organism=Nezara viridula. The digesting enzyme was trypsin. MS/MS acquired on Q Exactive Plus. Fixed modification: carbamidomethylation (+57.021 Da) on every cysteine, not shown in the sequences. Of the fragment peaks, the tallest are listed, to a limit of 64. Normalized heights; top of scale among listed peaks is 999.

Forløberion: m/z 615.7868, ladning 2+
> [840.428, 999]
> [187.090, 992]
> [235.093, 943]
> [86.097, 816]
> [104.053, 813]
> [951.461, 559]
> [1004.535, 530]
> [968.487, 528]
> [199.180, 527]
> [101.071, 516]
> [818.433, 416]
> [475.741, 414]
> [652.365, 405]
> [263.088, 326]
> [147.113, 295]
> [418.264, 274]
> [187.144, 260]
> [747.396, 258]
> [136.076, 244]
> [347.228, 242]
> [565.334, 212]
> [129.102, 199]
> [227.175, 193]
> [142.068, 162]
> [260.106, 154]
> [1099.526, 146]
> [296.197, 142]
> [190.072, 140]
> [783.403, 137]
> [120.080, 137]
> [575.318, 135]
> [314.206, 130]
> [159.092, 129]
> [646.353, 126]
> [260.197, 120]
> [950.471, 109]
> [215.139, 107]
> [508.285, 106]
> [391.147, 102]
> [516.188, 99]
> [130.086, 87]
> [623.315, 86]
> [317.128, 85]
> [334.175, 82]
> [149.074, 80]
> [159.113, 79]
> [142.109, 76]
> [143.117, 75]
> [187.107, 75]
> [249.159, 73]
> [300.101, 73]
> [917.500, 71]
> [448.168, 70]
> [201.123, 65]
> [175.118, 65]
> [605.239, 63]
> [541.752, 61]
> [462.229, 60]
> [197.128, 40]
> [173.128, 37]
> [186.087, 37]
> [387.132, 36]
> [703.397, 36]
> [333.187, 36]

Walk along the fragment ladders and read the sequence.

The 2+ precursor at m/z 615.7868 corresponds to a neutral mass of 1229.559 Da.

y ions, from the C-terminus, starting at water plus a proton (19.018):
y1 147.113: +128.095 = K
y2 260.197: +113.084 = L/I
y3 347.228: +87.031 = S
y4 418.264: +71.036 = A
y5 565.334: +147.070 = F
y6 652.365: +87.031 = S
y7 783.403: +131.038 = M
y8 840.428: +57.025 = G
y9 968.487: +128.059 = Q
y10 1099.526: +131.039 = M
Step from the final y ion to the whole peptide (MH+): 131.04 = M

For the b series, read from the N-terminus and start from a proton (1.007):
b2 263.088: +262.081 = a gap that could be D + F, or D + M(+15.99), or M + M
b3 391.147: +128.059 = Q
b4 448.168: +57.021 = G

The matching sequence is MMQGMSFASLK, which has a calculated mass of 1229.561 Da. Caveat: nothing in these steps tells L from I.

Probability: 99%
What each peak is: 86.10 -> Imm-L/I, 101.07 -> Imm-Q, 104.05 -> Imm-M, 120.08 -> Imm-F, 129.10 -> y1-H2O, 130.09 -> y1-NH3, 147.11 -> y1, 173.13 -> SL-CO internal, 186.09 -> QG internal, 201.12 -> SL internal, 235.09 -> a2, 260.11 -> MQ internal, 260.20 -> y2, 263.09 -> b2, 317.13 -> MQG internal, 347.23 -> y3, 391.15 -> b3, 418.26 -> y4, 448.17 -> b4, 475.74 -> y9-H2O²⁺, 541.75 -> y10-NH3²⁺, 565.33 -> y5, 652.37 -> y6, 783.40 -> y7, 840.43 -> y8, 950.47 -> y9-H2O, 951.46 -> y9-NH3, 968.49 -> y9, 1099.53 -> y10
Looks chimeric with: LISVATALETGR (2+, m/z 615.86): 175.12 -> y1, 227.18 -> b2, 314.21 -> b3, 333.19 -> y3, 462.23 -> y4, 575.32 -> y5, 646.35 -> y6, 747.40 -> y7, 818.43 -> y8, 917.50 -> y9, 1004.54 -> y10